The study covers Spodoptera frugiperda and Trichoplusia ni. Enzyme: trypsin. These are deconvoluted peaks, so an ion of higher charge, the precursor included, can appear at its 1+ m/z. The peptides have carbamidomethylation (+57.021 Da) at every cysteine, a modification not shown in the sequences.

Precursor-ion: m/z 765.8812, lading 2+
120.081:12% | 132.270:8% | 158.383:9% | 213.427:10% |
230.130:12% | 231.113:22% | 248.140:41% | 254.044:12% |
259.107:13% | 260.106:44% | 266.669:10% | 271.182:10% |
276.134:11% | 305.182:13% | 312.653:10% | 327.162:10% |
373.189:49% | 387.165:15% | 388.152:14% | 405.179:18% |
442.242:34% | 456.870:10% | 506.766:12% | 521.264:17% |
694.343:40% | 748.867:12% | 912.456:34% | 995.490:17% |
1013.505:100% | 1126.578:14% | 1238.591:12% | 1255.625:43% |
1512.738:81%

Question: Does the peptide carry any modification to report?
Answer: None to report.

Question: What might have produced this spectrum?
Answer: QFEITNNLEHTGK
How sure: high

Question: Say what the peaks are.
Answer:
mz,ion
120.08,immonium F
248.14,a(2)
259.11,b(2)-NH3
276.13,b(2)
305.18,y(3)
387.17,b(3)-H2O
388.15,b(3)-NH3
405.18,b(3)
442.24,y(4)
912.46,y(8)
995.49,y(9)-H2O
1013.51,y(9)
1126.58,y(10)
1238.59,y(11)-NH3
1255.63,y(11)

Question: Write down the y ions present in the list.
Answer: y3, y4, y8, y9, y10 and y11.